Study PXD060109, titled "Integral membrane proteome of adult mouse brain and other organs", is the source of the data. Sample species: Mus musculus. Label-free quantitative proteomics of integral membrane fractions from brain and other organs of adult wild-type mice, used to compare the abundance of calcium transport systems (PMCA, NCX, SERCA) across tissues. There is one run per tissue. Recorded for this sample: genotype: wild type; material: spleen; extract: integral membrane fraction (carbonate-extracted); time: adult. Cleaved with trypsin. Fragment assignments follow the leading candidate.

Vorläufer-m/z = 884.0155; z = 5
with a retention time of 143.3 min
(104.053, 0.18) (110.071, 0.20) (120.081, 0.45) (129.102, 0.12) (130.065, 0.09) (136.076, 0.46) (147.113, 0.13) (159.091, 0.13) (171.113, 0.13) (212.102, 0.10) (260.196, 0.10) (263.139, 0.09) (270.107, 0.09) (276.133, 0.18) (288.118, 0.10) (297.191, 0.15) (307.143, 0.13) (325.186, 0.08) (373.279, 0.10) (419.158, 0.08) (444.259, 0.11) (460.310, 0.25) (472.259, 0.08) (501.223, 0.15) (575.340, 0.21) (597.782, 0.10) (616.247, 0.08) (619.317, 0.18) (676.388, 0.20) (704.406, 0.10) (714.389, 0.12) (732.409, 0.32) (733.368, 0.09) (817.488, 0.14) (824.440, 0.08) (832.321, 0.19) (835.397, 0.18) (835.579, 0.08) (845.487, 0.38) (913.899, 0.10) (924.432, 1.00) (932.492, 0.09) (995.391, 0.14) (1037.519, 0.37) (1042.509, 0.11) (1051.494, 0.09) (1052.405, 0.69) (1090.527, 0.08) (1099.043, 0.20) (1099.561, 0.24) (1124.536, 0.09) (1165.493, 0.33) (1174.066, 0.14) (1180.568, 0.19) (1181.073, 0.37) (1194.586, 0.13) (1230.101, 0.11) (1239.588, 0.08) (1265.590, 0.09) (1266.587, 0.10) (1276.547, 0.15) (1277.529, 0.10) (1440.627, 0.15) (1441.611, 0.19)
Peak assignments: y1 +K (147.113); y2 +C(+57.02) (307.143); y4 +GH (501.223); y5 +D (616.247); y7 +SE (832.321); y8 +Y (995.391); y9 +G (1052.405); y10 +L (1165.493); y12 +FQ (1440.627); y16++ (913.899); b2 +IG (171.113); b11++ (597.782); b12 +A (1265.590); b20++ (1099.043); b21++ +Y (1180.568); b22++ +V (1230.101); y1-H2O (129.102); y11-NH3 (1276.547); b18-H2O++ (932.492); b20-NH3++ (1090.527); internal YV (263.139); internal ATD-H2O (270.107); internal FQ (276.133); internal ATD (288.118); internal MATD (419.158); immonium M (104.053); immonium H (110.071); immonium F (120.081); immonium Y (136.076); immonium W (159.091); b21++ M+1 (1181.073); b12 M+1 (1266.587)
Likeliest peptide: IGINAEHSWADAPIVGHLWEYVMATDVFQLGYSEDGHC(+57.02)K - 0.90
Modified residues: carbamidomethylation on C38
Monoisotopic mass: 4415.0416 Da
Precursor error: -0.1 ppm
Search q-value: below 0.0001
Organism: Mus musculus